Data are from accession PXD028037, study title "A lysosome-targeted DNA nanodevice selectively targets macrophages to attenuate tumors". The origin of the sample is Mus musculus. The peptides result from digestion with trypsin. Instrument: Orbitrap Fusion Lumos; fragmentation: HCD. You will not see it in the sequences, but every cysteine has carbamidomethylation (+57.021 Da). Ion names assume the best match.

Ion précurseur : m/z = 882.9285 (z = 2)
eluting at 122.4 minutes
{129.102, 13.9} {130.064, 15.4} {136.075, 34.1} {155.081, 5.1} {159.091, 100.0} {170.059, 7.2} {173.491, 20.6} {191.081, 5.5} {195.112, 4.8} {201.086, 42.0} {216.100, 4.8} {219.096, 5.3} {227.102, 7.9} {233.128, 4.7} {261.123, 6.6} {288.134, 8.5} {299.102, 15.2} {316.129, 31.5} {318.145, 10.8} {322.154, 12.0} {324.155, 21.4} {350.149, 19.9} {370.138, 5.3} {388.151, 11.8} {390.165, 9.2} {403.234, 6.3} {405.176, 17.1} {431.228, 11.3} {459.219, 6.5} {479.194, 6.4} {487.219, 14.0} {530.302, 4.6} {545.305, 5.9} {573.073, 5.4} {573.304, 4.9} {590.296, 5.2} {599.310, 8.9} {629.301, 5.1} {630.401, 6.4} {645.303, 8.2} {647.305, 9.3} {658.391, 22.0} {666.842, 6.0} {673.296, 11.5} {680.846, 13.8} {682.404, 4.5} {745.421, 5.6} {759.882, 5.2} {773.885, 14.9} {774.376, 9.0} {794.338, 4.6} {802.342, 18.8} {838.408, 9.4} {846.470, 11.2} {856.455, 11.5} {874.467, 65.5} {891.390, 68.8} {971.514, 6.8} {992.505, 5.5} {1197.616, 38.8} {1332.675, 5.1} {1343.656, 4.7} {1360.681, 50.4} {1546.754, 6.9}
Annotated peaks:
219.096: y2 +EA
405.176: y3 +W
794.338: y6 +PEY
891.390: y7 +P
545.305: b5
658.391: b6 +I
745.421: b7 +S
874.467: b8 +E
971.514: b9 +P
1197.616: b11 +PE
599.310: b11++
1360.681: b12 +Y
680.846: b12++
1546.754: b13 +W
773.885: b13++
838.408: b14++ +E
201.086: y2-H2O
856.455: b8-H2O
590.296: b11-H2O++
1343.656: b12-NH3
630.401: a6
846.470: a8
1332.675: a12
155.081: internal-GP
195.112: internal-PP
227.102: internal-EP
233.128: internal-PY-CO
261.123: internal-PY
288.134: internal-WE-CO
316.129: internal-WE
318.145: internal-GPY
322.154: internal-YW-CO
324.155: internal-EPP
350.149: internal-YW
390.165: internal-PEY
431.228: internal-GPYI
479.194: internal-EYW
487.219: internal-PPEY
673.296: internal-PPEYW
802.342: internal-PPEYWE
136.075: Imm-Y
159.091: Imm-W
Likeliest peptide: KVGPYISEPPEYWEA (prob. 99%)
PTMs: none
Formula: C84H117N17O25
Monoisotopic mass: 1763.8407 Da
Mass error: +1.0 ppm
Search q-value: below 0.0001
Observed mass: 1763.842 Da
Order taken from the database: K1-Y5, P10-E11